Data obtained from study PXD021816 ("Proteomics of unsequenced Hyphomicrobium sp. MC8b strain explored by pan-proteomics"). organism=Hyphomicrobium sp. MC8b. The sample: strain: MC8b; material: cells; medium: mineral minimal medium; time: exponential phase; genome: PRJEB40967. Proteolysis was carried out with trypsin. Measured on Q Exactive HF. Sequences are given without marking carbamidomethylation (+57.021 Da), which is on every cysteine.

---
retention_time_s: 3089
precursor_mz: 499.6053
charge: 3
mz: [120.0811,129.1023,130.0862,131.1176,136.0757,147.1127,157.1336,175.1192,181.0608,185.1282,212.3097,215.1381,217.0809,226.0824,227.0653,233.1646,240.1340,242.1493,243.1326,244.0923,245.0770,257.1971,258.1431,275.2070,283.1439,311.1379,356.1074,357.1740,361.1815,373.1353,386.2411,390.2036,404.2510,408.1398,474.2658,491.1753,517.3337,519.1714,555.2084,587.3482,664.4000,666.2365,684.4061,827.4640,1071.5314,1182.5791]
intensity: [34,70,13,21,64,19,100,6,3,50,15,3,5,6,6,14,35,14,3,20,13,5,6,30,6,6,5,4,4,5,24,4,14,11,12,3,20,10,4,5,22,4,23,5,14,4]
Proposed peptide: IALQDEYFIEKK
Reliability: secure
Mods: none; Chemical formula: C70H109N15O21; Precursor mass error: +1.2 ppm; Explained intensity: 82%; Bonds covered: 8 of 11; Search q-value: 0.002; Measured neutral mass: 1495.794 Da; Order not fixed by the main ion series: I1-A2, L3-Q4, D5-E6
What each peak is: 147.1127 [y1] | 275.2070 [y2] | 404.2510 [y3] | 517.3337 [y4] | 664.4000 [y5] | 827.4640 [y6] | 1071.5314 [y8] | 185.1282 [b2] | 129.1023 [y1-H2O] | 130.0862 [y1-NH3] | 257.1971 [y2-H2O] | 386.2411 [y3-H2O] | 157.1336 [a2] | 215.1381 [int. IE-CO] | 217.0809 [int. DE-CO] | 227.0653 [int. DE-H2O] | 240.1340 [int. EK-H2O] | 242.1493 [int. LQ] | 243.1326 [int. IE] | 244.0923 [int. QD] | 245.0770 [int. DE] | 258.1431 [int. EK] | 283.1439 [int. YF-CO] | 311.1379 [int. YF] | 357.1740 [int. LQD] | 373.1353 [int. QDE] | 390.2036 [int. FIE] | 408.1398 [int. DEY] | 555.2084 [int. DEYF] | 120.0811 [imm(F)] | 136.0757 [imm(Y)]